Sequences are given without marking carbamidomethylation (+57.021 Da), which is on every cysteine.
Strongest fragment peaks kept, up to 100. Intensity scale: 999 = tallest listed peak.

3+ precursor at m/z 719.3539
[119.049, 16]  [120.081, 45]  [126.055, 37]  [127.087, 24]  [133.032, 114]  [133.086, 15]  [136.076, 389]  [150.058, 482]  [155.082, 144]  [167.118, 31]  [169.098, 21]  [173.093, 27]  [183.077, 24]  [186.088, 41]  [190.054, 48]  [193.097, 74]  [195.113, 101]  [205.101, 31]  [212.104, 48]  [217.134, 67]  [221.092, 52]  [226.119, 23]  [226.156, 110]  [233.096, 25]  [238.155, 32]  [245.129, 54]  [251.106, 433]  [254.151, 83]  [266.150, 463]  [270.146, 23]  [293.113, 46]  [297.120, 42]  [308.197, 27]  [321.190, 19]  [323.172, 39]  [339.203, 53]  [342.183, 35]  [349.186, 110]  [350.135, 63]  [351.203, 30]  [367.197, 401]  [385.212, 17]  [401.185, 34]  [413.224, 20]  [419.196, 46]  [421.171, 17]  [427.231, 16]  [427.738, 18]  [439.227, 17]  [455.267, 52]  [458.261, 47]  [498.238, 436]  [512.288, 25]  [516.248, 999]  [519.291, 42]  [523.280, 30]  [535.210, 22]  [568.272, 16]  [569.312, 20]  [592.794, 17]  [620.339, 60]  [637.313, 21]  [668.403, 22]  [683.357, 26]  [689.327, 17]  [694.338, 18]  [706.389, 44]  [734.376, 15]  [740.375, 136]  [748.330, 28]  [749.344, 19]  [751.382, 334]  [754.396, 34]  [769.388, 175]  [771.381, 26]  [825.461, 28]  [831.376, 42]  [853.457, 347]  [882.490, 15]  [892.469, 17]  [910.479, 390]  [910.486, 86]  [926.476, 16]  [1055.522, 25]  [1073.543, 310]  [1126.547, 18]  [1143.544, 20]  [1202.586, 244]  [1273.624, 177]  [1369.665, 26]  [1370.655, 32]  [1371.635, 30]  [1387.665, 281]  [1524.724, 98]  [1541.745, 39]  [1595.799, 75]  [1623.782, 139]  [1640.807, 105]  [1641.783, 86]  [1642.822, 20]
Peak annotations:
150.058	y1 +M
251.106	y2 +T
419.196	y4 +PA
516.248	y5 +P
769.388	y8 +PGV
245.129	b2 +FP
342.183	b3 +P
455.267	b4 +L
512.288	b5 +G
569.312	b6 +G
683.357	b8 +GG
740.375	b9 +G
853.457	b10 +I
910.479	b11 +G
1073.543	b12 +Y
1202.586	b13 +E
1273.624	b14 +A
1387.665	b15 +N
1541.745	b17 +PG
1640.807	b18 +V
233.096	y2-H2O
401.185	y4-H2O
498.238	y5-H2O
751.382	y8-H2O
892.469	b11-H2O
1055.522	b12-H2O
1369.665	b15-H2O
1524.724	b17-NH3
1623.782	b18-NH3
217.134	a2
825.461	a10
882.490	a11
127.087	int. PG-CO
155.082	int. PG
167.118	int. PP-CO
169.098	int. PA
173.093	int. AT
186.088	int. AN
193.097	int. GY-CO
195.113	int. PP
212.104	int. NP
221.092	int. GY
254.151	int. PGV
266.150	int. PPA
270.146	int. PAT
293.113	int. YE
308.197	int. PPL
350.135	int. GYE
351.203	int. PGVP
367.197	int. PPAT
421.171	int. GYEA
439.227	int. PLGGGG
519.291	int. PGVPPA
120.081	Imm-F
136.076	Imm-Y
Suggested sequence: FPPLGGGGGIGYEANPGVPPATM
Match probability: 98%
Other candidates: none close
Modified residues: none
Formula: C98H146N24O29S
Theoretical neutral mass: 2155.0408 Da
Precursor error: -0.4 ppm
Intensity explained: 83%
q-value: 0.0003
Species: Homo sapiens
Residues the ladder does not order: F1-P2, P16-G17, P20-A21

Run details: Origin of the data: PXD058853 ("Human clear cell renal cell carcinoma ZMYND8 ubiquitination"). The material is from Homo sapiens. The sample: strain: HEK293T; material: cell lysate immunoprecipitate; genotype: overexpression of tagged ZMYND8, ubiquitin and SPOP. The protease used was trypsin. The mass spectrometer was LTQ Orbitrap Elite. Peaks come from MaxQuant's processed lists, in which most multiply charged fragments are given as 1+.